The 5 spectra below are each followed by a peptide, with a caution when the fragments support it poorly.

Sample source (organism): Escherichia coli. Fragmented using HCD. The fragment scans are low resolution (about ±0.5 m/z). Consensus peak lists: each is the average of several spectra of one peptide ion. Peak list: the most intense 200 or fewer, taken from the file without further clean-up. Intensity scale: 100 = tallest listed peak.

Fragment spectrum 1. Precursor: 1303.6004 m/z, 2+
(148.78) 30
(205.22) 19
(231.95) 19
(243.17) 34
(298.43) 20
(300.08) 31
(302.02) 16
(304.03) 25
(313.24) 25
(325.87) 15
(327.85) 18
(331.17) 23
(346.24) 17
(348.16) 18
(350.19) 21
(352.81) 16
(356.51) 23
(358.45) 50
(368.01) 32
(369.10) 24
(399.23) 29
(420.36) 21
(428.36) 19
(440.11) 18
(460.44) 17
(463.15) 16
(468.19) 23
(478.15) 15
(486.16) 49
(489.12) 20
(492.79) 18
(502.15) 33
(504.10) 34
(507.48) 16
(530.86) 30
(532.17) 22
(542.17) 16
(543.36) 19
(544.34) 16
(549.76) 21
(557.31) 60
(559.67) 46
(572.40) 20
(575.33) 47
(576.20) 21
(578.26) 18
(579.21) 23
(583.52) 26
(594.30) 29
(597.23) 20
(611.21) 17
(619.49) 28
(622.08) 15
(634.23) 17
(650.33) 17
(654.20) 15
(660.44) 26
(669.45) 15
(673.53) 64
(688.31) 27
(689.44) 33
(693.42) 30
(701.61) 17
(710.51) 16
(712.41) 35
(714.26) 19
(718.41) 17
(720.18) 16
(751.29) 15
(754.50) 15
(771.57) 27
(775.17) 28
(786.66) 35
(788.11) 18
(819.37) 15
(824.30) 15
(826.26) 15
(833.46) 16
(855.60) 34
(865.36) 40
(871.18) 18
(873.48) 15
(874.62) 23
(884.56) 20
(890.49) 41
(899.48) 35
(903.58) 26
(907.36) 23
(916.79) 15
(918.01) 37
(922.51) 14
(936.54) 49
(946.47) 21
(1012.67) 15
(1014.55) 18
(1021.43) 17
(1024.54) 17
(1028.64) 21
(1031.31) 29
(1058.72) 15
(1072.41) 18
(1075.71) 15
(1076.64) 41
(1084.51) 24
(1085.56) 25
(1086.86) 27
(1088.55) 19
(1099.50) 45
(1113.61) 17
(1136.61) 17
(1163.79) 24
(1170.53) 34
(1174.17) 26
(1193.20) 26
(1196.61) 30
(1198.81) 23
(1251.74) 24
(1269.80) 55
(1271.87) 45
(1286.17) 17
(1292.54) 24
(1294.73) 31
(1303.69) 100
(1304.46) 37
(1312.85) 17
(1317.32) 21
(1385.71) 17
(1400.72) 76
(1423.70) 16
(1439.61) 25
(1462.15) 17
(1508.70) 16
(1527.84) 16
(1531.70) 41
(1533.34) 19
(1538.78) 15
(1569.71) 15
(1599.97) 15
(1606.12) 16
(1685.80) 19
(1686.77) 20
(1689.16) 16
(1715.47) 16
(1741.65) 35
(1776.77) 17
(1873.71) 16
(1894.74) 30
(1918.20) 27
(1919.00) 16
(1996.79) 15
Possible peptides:
1) VEC[Methylthio]LELDNLMETAYATAVSANFR | probable
Taxon: Escherichia coli
Residues whose order the peaks leave open: V1-L4, E5-L6, D7-L9, T16-A17, A20-R23
Ions assigned:
ion	m/z
a3+	350.19
a4+	463.15
y4+	507.48
y5+	594.30
y6+	693.42
y8+	865.36
y9+	936.54
y19++	1058.72
y10+	1099.50
y11+	1170.53
y12+	1271.87
precursor-H2O++	1294.73
y13+	1400.72
y14+	1531.70
b15+	1741.65
y17+	1873.71

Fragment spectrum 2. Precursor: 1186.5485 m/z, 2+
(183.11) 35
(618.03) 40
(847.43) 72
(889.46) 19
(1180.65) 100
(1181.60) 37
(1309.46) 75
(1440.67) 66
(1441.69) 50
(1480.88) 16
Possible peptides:
1) WTPIM[Oxidation]STVMEIGYDNVESQR | probable
Taxon: Escherichia coli
Residues whose order the peaks leave open: W1-V8, I11-Y13, D14-N15, V16-R20
Ions assigned:
ion	m/z
y5+	618.03
y7+	847.43
y10+	1180.65
y10+ 13C	1181.60
y11+	1309.46
y12+	1440.67
y12+ 13C	1441.69

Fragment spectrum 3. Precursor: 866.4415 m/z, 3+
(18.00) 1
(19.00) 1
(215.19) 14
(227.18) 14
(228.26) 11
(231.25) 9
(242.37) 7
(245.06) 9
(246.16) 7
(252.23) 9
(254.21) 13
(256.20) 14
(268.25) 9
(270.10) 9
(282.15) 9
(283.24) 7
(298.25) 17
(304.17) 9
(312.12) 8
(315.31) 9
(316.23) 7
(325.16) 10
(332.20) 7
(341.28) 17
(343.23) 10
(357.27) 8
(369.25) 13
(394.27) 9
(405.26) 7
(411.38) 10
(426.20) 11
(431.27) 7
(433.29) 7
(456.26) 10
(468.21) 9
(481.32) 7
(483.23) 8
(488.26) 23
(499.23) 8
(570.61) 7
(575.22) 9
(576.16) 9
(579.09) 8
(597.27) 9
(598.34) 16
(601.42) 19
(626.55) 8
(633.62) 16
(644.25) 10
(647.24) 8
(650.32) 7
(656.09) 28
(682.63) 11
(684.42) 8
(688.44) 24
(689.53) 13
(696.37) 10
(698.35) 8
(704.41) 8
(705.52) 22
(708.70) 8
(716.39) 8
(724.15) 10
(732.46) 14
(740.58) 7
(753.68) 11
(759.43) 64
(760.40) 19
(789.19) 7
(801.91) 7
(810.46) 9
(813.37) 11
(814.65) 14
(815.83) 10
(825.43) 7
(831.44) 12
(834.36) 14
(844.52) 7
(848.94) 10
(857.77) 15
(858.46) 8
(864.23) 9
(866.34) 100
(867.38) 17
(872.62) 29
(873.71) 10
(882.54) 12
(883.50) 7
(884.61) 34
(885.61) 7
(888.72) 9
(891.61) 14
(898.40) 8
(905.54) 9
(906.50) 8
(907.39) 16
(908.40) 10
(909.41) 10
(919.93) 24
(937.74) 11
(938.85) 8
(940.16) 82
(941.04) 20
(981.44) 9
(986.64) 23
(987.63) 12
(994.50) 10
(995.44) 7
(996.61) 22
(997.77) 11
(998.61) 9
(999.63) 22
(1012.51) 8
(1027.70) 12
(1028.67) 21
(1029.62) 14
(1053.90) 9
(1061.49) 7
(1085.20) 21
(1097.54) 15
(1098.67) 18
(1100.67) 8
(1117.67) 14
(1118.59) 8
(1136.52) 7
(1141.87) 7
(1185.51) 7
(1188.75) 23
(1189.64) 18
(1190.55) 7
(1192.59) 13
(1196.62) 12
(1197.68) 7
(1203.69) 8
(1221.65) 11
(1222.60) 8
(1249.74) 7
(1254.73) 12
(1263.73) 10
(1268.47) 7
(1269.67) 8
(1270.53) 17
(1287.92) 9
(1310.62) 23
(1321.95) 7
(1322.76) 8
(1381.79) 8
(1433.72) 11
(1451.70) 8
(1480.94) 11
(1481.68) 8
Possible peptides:
1) VN[Deamidated]TIEERPGGAANVAMNIASLGANAR | secure
Taxon: Escherichia coli
Residues whose order the peaks leave open: E5-A12, A23-R26
Ions assigned:
ion	m/z
b2+	215.19
b3-H2O+	298.25
y4+	431.27
y5+	488.26
y6+	601.42
b13++	656.09
y7+	688.44
y7+ 13C	689.53
b14++	705.52
y8+	759.43
y8+ 13C	760.40
b7-H2O+	825.43
y9+	872.62
y9+ 13C	873.71
y10+	986.64
y10+ 13C	987.63
y22++	1085.20
y11+	1117.67
y11+ 13C	1118.59
y23++	1141.87
y12+	1188.75
y12+ 13C	1189.64
b12+	1196.62
b12+ 13C	1197.68
y25++	1249.74
b13+	1310.62
b15+	1480.94

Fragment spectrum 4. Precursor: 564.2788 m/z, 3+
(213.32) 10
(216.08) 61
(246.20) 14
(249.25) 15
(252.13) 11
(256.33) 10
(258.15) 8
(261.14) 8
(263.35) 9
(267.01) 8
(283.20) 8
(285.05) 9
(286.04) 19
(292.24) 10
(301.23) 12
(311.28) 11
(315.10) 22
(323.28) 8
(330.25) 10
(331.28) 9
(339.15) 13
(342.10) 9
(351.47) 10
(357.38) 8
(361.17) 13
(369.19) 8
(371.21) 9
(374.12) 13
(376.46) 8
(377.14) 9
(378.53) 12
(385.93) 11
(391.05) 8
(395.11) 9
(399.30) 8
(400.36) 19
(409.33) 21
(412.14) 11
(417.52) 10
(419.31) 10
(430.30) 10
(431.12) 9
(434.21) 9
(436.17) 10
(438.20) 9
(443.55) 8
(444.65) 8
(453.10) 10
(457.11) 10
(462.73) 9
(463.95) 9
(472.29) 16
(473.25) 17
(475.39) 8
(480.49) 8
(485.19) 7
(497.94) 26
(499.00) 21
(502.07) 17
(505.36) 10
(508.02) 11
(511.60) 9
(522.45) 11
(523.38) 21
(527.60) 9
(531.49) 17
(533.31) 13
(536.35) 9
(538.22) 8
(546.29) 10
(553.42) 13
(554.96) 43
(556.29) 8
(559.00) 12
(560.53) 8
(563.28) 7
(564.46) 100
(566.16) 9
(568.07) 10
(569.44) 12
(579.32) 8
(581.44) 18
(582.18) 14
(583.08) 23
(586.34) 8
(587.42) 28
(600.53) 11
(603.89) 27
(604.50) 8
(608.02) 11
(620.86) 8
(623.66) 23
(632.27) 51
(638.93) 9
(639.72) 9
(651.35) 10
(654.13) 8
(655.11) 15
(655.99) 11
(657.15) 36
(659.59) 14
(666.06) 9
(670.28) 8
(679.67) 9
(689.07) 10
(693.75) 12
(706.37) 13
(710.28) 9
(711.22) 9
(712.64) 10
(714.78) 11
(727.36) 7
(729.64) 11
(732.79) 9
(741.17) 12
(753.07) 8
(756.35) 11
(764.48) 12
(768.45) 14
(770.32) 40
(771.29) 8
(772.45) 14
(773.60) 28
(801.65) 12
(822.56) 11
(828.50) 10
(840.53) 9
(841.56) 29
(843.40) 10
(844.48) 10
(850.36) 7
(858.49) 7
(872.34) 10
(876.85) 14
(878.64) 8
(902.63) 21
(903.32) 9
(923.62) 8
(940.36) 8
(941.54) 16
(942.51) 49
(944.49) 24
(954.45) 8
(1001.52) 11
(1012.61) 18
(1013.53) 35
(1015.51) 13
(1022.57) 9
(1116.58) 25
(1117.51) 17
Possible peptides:
1) SQVIM[Oxidation]DVENHLYAR | secure
Taxon: Escherichia coli
Residues whose order the peaks leave open: S1-Q2, N9-H10, A13-R14
Ions assigned:
ion	m/z
b2+	216.08
y2+	246.20
b3+	315.10
y3+	409.33
y4+	522.45
y10++	632.27
y11++	689.07
y6+	773.60
y7+	902.63
y8+	1001.52
y9+	1116.58
y9+ 13C	1117.51

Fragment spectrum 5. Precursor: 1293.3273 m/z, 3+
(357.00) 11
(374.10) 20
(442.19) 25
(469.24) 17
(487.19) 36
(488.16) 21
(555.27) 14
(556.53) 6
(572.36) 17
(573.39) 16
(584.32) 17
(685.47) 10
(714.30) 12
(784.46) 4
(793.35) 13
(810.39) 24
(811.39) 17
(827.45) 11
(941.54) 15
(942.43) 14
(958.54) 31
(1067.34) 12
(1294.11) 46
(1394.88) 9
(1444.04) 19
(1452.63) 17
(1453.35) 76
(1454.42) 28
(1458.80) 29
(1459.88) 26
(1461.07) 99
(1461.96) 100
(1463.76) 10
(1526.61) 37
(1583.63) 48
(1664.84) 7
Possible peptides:
1) SGDNIILNMPNNVTFDSSSATLKPAGANTLTGVAM[Oxidation]VLK | uncertain
Ions assigned:
ion	m/z
b4-NH3+	357.00
b4+	374.10
b5-H2O+	469.24
b5+	487.19
a6+	572.36
a7+	685.47
b8-NH3+	810.39
b8+	827.45
b9-NH3+	941.54
b9+	958.54
y22++	1067.34
y15+	1458.80
y15+ 13C	1459.88
y29++	1461.07
y30++	1526.61
y31++	1583.63